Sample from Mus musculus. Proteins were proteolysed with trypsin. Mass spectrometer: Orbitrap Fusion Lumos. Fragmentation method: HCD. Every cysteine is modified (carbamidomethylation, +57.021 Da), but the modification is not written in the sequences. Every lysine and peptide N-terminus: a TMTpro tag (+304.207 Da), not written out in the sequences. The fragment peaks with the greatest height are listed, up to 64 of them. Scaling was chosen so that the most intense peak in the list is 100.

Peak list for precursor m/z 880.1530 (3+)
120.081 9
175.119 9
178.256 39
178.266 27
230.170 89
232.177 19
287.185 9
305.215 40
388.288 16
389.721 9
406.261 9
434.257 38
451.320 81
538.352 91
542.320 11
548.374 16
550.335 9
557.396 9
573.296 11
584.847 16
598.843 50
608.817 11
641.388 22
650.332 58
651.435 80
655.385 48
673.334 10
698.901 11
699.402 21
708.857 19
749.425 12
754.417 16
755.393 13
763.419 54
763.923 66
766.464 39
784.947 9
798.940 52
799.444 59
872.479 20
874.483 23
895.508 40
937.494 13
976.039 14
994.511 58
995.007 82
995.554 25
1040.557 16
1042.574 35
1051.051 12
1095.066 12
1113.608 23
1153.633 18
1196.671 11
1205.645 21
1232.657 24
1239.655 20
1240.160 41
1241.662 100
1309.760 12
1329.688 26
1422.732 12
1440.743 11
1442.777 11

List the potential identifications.
1. ETDKNISEAFEDLSK | 99%

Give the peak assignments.
538.35 [y2], 995.01 [b12²⁺+i], 451.32 [y1], 651.44 [y3], 763.92 [b8²⁺+i], 799.44 [b9²⁺+i], 650.33 [b3], 994.51 [b12²⁺], 763.42 [b8²⁺], 798.94 [b9²⁺], 598.84 [b5²⁺], 655.39 [b6²⁺], 305.22 [whole tag], 895.51 [y5], 766.46 [y4], 434.26 [b1], 1042.57 [y6], 1329.69 [y9], 874.48 [parent-NH3³⁺], 1113.61 [y7], 872.48 [b10²⁺], 754.42 [b8-H2O²⁺], 1309.76 [b6], 1051.05 [b13²⁺], 1442.78 [y10], 698.90 [b7²⁺], 1196.67 [b5], 406.26 [a1], 120.08 [immonium F]

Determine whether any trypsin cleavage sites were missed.
Missed after K4; count 1.

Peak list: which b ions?
b1, b3, b5, b6, b7, b8, b9, b10, b12 and b13.

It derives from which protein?
Vacuolar protein-sorting-associated protein 36 (Vps36, Q91XD6), residues 169 to 183.

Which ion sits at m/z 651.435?
The ion observed at m/z 651.435 is y3. It represents the last 3 residues (LSK), charge 1+.